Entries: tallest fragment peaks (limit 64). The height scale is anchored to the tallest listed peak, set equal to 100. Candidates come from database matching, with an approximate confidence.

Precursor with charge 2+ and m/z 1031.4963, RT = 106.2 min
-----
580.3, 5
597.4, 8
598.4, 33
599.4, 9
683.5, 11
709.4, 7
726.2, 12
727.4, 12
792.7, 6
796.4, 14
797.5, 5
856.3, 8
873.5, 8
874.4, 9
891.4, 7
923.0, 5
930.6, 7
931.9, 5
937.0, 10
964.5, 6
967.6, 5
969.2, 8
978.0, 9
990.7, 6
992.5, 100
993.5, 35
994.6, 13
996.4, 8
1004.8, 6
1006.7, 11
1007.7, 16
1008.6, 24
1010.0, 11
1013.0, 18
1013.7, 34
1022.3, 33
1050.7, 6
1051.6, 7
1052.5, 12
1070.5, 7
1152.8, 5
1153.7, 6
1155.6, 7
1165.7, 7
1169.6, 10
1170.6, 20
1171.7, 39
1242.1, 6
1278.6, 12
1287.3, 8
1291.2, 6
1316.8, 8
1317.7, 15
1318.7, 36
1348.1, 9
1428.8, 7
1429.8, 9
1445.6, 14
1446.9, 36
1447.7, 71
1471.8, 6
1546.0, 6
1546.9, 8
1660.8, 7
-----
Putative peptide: none found

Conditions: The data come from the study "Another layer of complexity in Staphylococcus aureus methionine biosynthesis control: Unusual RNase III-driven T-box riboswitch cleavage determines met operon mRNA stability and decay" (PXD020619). The sample analysed here came from Staphylococcus aureus subsp. aureus str. Newman. Sample details: strain: Newman; material: cells; medium: chemically defined medium without methionine; treatment: methionine addition after methionine deprivation; dose: 10 mM methionine; time: 60 min after methionine addition; method: Orbitrap Elite, label-free. The protease used was trypsin. Fragmentation was carried out by CID. Low-resolution MS/MS; allow 0.5 m/z on fragment masses.